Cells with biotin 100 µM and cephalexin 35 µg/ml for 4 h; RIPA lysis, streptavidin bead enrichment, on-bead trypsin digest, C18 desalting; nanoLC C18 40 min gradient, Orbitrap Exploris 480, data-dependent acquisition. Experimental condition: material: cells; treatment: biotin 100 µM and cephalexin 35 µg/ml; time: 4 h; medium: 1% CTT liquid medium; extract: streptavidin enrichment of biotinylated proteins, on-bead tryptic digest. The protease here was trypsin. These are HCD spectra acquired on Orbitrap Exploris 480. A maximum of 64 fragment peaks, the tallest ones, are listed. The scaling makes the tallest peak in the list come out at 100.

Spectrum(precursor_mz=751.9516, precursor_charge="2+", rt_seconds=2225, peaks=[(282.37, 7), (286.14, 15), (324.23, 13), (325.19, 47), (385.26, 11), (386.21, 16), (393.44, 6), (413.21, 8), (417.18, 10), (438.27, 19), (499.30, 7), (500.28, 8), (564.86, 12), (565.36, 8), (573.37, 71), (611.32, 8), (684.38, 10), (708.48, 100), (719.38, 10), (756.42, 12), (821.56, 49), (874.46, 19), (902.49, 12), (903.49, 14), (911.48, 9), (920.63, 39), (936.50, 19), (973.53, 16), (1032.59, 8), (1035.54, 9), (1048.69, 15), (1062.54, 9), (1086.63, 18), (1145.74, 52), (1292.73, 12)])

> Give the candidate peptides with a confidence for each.
EDIPQVLPILPLR
Probability correct: 99%

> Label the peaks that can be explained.
708.48 = y6; 573.37 = y10²⁺; 1145.74 = y10; 821.56 = y7; 325.19 = int. PQV; 920.63 = y8; 438.27 = int. IPQV; 874.46 = b8-H2O; 1048.69 = y9; 324.23 = int. LPI; 564.86 = y10-NH3²⁺; 385.26 = y3

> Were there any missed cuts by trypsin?
Count: 0.

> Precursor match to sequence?
Calculation gives m/z 751.9507, hence an error of +1.2 ppm.